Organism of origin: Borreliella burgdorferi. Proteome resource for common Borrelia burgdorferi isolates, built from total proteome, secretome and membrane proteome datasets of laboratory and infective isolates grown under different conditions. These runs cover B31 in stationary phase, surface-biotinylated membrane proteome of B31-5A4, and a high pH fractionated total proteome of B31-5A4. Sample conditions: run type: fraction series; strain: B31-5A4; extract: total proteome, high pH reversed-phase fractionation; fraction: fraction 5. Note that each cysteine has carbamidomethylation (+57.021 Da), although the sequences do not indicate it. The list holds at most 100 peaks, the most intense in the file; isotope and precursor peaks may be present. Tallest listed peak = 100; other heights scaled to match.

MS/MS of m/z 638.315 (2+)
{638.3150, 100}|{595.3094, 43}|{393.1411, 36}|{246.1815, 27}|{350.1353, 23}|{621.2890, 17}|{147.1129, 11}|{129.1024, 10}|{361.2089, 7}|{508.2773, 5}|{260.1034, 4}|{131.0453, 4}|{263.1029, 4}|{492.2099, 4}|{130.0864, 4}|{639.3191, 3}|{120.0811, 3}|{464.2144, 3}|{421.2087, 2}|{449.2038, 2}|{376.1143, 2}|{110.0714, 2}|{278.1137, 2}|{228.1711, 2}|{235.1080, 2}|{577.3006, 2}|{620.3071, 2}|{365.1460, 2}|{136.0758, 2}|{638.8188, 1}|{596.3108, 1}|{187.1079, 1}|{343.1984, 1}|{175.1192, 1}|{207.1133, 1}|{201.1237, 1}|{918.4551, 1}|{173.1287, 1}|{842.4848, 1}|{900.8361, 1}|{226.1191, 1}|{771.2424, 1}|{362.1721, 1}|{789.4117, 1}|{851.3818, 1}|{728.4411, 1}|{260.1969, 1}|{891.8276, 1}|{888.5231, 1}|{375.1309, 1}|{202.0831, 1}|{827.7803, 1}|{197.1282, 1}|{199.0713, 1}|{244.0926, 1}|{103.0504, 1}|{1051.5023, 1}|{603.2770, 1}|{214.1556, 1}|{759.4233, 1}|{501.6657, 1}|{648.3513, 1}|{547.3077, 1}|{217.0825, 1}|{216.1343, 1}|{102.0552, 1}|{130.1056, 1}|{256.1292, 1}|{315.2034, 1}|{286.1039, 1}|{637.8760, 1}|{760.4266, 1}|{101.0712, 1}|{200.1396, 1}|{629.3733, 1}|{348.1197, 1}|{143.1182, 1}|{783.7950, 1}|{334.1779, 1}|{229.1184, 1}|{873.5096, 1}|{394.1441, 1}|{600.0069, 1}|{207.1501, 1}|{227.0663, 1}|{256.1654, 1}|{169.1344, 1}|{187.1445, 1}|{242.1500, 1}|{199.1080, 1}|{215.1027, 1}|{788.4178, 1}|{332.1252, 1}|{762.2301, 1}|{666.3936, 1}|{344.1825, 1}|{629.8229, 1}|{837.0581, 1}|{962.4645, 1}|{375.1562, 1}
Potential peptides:
1. KAN[+0.9840]PW[+15.9949]DSVDVK	98%
Modifications: deamidation on N3 and oxidation on W5
Calculated mass: 1274.6143 Da
Explained intensity: 44%
Bonds covered: 5 of 10
Precursor neutral mass: 1274.615 Da
Stretches of unproven order: K1-A2, N3-D6, S7-V8
Ions assigned:
m/z 638.32: prec 2+
m/z 246.18: y2
m/z 147.11: y1
m/z 129.10: y1-H2O
m/z 361.21: y3
m/z 130.09: y1-NH3
m/z 228.17: y2-H2O
m/z 638.82: prec 2+ isotope
m/z 343.20: y3-H2O
m/z 547.31: y5
m/z 130.11: y1-H2O isotope
m/z 200.14: b2
m/z 344.18: y3-NH3